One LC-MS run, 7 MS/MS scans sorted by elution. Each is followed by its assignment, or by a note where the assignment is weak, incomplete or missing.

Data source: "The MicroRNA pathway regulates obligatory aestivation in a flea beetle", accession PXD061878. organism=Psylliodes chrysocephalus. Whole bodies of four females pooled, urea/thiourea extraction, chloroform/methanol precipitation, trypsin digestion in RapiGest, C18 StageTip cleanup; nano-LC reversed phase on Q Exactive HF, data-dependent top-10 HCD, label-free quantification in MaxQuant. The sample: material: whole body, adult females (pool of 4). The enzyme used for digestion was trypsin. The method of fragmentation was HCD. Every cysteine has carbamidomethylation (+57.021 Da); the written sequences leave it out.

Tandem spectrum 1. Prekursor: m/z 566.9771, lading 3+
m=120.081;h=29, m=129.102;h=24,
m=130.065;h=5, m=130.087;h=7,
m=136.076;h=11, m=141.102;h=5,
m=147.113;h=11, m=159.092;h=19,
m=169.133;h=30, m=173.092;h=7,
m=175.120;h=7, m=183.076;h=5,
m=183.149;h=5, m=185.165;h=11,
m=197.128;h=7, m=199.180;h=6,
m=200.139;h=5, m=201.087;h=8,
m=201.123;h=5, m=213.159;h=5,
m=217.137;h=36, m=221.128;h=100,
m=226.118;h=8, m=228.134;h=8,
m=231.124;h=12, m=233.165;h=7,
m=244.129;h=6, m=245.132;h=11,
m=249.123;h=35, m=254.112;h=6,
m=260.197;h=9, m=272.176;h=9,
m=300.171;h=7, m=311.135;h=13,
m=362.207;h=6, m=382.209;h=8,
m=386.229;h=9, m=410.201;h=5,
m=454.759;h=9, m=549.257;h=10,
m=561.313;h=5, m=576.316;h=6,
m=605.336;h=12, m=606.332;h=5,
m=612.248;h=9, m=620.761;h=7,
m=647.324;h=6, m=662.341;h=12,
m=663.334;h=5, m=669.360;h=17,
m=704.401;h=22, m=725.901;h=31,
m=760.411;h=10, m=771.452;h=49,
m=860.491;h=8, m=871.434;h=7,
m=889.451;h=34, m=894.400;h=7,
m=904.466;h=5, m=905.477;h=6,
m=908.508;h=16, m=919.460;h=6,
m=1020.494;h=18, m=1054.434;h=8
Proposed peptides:
  TFLWDKHPIRPFAA | highly likely, 85%
Mass error: +3.1 ppm; Backbone bonds with an ion: 6 of 13
What each peak is: 561.313 is y5+; 771.452 is y7+; 386.229 is y7++; 908.508 is y8+; 454.759 is y8++; 576.316 is y10++; 669.360 is y11++; 725.901 is y12++; 249.123 is b2+; 362.207 is b3+; 221.128 is a2+; 120.081 is imm F; 159.092 is imm W

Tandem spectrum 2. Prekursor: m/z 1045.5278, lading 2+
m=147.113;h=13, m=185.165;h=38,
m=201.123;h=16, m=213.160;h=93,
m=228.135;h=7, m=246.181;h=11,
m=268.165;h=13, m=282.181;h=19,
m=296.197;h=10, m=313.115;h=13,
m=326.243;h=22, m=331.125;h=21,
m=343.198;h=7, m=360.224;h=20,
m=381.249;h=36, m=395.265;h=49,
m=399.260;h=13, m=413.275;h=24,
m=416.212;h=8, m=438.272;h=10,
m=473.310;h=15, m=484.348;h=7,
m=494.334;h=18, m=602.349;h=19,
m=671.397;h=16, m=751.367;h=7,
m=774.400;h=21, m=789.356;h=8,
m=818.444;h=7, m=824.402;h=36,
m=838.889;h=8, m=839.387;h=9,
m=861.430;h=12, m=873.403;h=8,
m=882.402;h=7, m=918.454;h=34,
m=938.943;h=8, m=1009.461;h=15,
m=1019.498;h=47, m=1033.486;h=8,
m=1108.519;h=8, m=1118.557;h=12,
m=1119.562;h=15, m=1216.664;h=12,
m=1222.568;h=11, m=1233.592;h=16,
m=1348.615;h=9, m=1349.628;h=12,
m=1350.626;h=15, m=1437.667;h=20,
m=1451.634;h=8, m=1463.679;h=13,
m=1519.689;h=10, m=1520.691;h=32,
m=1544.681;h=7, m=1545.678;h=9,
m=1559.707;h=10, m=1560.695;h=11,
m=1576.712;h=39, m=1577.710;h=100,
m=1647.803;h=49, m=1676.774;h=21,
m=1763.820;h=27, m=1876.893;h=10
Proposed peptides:
  VLLSVGGN(deam)DDVTGSGDELNVK isolated at M+1 | more likely than not, 70%
  VLLSVGGNDDVTGSGDELNVK isolated at M+2 | less likely, 20%
What each peak is (top candidate): 147.113 is y1+; 246.181 is y2+; 360.224 is y3+; 473.310 is y4+; 602.349 is y5+; 774.400 is y7+; 861.430 is y8+; 918.454 is y9+; 1019.498 is y10+; 1118.557 is y11+; 1233.592 is y12+; 1348.615 is y13+; 1520.691 is y15+; 1577.710 is y16+; 789.356 is y16++; 1676.774 is y17+; 838.889 is y17++; 1763.820 is y18+; 882.402 is y18++; 1876.893 is y19+; 938.943 is y19++; 213.160 is b2+; 326.243 is b3+; 413.275 is b4+; 343.198 is y3-NH3+; 1559.707 is y16-H2O+; 873.403 is y18-H2O++; 395.265 is b4-H2O+; 494.334 is b5-H2O+; 185.165 is a2+; 201.123 is internal-LS; 228.135 is internal-LN; 839.387 is y17++ isotope; 1119.562 is y11+ isotope; 1349.628 is y13+ isotope; 1350.626 is y13+ 2nd isotope

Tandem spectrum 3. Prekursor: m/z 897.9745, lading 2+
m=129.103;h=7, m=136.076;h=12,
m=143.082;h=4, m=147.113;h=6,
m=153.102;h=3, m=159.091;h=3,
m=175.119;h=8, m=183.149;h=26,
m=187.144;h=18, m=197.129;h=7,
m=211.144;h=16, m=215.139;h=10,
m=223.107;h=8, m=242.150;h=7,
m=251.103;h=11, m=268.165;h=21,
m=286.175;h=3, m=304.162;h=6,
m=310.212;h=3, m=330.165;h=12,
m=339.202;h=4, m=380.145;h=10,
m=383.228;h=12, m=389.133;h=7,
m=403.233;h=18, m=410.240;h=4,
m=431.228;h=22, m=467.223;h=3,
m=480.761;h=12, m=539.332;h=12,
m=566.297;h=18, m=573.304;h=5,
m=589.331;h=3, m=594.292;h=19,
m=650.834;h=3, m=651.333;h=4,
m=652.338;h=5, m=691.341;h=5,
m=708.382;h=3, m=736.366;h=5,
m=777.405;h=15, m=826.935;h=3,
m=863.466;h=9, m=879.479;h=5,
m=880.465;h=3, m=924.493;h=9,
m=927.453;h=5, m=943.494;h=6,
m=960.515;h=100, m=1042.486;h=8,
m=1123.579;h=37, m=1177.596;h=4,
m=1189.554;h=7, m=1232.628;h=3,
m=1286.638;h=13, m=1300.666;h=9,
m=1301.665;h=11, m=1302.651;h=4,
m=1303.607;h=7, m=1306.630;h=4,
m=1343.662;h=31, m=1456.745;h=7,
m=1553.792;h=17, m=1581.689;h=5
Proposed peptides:
  AAVPLGYYPPSVLYER | more likely than not, 75%
What each peak is: 175.119 is y1+; 304.162 is y2+; 467.223 is y3+; 863.466 is y7+; 960.515 is y8+; 480.761 is y8++; 1123.579 is y9+; 1286.638 is y10+; 1343.662 is y11+; 1456.745 is y12+; 1553.792 is y13+; 777.405 is y13++; 826.935 is y14++; 143.082 is b2+; 242.150 is b3+; 339.202 is b4+; 943.494 is y8-NH3+; 183.149 is internal-PL-CO; 197.129 is internal-VP; 211.144 is internal-PL; 268.165 is internal-AVP; 310.212 is internal-VPL; 431.228 is internal-PLGY; 594.292 is internal-PLGYY; 691.341 is internal-PLGYYP; 136.076 is imm Y

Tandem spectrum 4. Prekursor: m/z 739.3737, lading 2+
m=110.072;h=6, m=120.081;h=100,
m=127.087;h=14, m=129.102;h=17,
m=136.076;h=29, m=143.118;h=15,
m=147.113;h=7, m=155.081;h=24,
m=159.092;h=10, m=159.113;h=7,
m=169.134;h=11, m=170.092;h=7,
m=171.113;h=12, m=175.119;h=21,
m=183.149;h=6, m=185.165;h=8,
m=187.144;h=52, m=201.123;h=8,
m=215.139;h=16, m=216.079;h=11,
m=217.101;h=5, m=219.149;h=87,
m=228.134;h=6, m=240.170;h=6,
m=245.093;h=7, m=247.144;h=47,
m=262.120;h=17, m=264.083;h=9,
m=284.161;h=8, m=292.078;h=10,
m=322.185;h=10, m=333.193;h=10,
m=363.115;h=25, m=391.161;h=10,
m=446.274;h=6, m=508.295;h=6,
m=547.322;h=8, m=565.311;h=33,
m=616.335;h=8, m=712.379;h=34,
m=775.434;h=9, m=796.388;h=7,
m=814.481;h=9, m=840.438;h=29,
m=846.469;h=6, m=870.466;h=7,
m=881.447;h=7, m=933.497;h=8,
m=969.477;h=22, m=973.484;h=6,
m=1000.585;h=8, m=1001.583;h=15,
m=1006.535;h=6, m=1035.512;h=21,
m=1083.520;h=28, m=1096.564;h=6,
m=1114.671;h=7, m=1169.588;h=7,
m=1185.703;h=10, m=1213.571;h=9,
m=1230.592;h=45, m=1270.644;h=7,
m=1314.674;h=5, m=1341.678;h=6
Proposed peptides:
  FVFNEQFGSVFR isolated at M+1 | highly likely, 90%
Backbone bonds with an ion: 9 of 11
What each peak is: 175.119 is y1+; 322.185 is y2+; 508.295 is y4+; 565.311 is y5+; 712.379 is y6+; 840.438 is y7+; 969.477 is y8+; 1083.520 is y9+; 1230.592 is y10+; 247.144 is b2+; 1213.571 is y10-NH3+; 219.149 is a2+; 262.120 is internal-FN; 391.161 is internal-FNE; 120.081 is imm F

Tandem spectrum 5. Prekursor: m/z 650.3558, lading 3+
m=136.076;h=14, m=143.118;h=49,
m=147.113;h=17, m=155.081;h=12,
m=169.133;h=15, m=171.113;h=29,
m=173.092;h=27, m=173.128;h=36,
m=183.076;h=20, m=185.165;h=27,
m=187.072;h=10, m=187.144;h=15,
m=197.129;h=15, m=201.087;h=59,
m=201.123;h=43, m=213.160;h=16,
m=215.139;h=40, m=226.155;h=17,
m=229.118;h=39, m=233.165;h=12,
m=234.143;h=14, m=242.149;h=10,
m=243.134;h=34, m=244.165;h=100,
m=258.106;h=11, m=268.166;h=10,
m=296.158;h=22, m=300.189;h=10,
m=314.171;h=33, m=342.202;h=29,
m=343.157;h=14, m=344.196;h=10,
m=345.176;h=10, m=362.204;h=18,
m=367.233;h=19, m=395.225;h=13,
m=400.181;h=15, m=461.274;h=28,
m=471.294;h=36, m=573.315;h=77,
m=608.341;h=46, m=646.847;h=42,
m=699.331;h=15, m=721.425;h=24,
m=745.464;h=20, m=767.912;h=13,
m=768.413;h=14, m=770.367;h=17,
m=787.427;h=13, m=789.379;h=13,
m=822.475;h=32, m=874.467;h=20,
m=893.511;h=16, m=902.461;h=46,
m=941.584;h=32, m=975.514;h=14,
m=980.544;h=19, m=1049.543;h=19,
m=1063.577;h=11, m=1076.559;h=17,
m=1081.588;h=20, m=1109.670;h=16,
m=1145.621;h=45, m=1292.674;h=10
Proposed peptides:
  EALVEIFPGDYKDIIPK isolated at M+2 | highly likely, 90%
Backbone bonds with an ion: 7 of 16
What each peak is: 147.113 is y1+; 244.165 is y2+; 1145.621 is y10+; 573.315 is y10++; 646.847 is y11++; 767.912 is y13++; 201.087 is b2+; 314.171 is b3+; 226.155 is y2-H2O+; 183.076 is b2-H2O+; 296.158 is b3-H2O+; 395.225 is b4-H2O+; 173.092 is a2+; 342.202 is internal-LVE; 136.076 is imm Y; 768.413 is y13++ isotope

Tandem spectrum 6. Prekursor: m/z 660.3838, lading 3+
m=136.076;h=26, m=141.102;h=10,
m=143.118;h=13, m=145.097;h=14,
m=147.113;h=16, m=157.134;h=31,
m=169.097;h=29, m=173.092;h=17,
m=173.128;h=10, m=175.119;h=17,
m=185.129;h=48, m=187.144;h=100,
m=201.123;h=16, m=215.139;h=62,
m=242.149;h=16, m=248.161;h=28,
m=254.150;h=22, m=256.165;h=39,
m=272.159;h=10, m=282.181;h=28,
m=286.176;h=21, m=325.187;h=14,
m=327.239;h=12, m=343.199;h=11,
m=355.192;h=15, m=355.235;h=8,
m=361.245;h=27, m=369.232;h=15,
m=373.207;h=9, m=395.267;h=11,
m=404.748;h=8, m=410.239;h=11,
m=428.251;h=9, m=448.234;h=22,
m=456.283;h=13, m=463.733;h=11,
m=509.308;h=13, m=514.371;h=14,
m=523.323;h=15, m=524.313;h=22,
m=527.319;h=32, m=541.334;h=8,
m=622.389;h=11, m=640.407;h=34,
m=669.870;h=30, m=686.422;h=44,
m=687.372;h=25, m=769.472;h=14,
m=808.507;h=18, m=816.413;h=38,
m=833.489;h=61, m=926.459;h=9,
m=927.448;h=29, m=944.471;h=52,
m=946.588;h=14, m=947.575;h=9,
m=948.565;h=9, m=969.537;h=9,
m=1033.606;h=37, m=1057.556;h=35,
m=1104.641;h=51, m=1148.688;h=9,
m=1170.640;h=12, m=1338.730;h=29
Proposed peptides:
  LAAVTALPALLQEYYLTK isolated at M+1 | almost certain, 99%
Backbone bonds with an ion: 15 of 17
What each peak is: 147.113 is y1+; 248.161 is y2+; 361.245 is y3+; 524.313 is y4+; 687.372 is y5+; 816.413 is y6+; 944.471 is y7+; 1057.556 is y8+; 1170.640 is y9+; 1338.730 is y11+; 669.870 is y11++; 185.129 is b2+; 256.165 is b3+; 355.235 is b4+; 456.283 is b5+; 527.319 is b6+; 640.407 is b7+; 926.459 is y7-H2O+; 927.448 is y7-NH3+; 463.733 is y7-H2O++; 509.308 is b6-H2O+; 622.389 is b7-H2O+; 157.134 is a2+; 327.239 is a4+; 141.102 is internal-PA-CO; 145.097 is internal-TA-CO; 169.097 is internal-PA; 173.092 is internal-TA; 173.128 is internal-VT-CO; 187.144 is internal-LT-CO; 201.123 is internal-VT; 215.139 is internal-LT; 242.149 is internal-LQ; 254.150 is internal-AVT-H2O; 272.159 is internal-AVT; 282.181 is internal-ALP; 286.176 is internal-TAL; 343.199 is internal-AAVT; 395.267 is internal-LPAL; 523.323 is internal-PALLQ; 136.076 is imm Y

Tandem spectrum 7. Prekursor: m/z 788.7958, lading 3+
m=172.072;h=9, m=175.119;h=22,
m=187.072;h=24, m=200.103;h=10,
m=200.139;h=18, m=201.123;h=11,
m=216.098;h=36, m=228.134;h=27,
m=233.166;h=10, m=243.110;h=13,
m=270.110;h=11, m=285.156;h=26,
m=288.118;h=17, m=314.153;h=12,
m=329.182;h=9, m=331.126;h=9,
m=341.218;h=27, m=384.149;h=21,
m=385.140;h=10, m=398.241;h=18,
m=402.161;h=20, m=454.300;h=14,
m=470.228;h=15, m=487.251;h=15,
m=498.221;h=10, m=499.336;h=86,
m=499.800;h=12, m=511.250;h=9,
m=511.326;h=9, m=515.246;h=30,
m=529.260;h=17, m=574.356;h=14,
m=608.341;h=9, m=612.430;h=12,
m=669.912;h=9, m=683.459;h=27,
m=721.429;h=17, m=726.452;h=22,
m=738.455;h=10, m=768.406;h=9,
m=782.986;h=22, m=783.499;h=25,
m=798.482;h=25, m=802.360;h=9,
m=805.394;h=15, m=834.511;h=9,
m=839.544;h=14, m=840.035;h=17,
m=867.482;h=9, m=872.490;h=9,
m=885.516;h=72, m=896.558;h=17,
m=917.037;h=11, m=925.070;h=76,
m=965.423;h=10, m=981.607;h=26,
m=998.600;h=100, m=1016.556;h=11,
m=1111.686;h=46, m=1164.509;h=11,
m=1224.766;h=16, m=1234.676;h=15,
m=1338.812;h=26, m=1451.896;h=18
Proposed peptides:
  ADTNLGNLLLNLILSDAIPVKR isolated at M+1 | almost certain, 99%
Backbone bonds with an ion: 17 of 21
What each peak is: 175.119 is y1+; 499.336 is y4+; 683.459 is y6+; 798.482 is y7+; 885.516 is y8+; 998.600 is y9+; 499.800 is y9++; 1111.686 is y10+; 1224.766 is y11+; 1338.812 is y12+; 669.912 is y12++; 1451.896 is y13+; 726.452 is y13++; 782.986 is y14++; 839.544 is y15++; 896.558 is y16++; 925.070 is y17++; 981.607 is y18++; 187.072 is b2+; 288.118 is b3+; 402.161 is b4+; 515.246 is b5+; 270.110 is b3-H2O+; 384.149 is b4-H2O+; 385.140 is b4-NH3+; 498.221 is b5-NH3+; 1234.676 is b12-H2O+; 487.251 is a5+; 172.072 is internal-GN; 200.139 is internal-NL-CO; 201.123 is internal-LS; 216.098 is internal-TN; 228.134 is internal-NL; 285.156 is internal-NLG; 329.182 is internal-TNL; 331.126 is internal-DTN; 341.218 is internal-NLL; 398.241 is internal-LGNL; 454.300 is internal-NLLL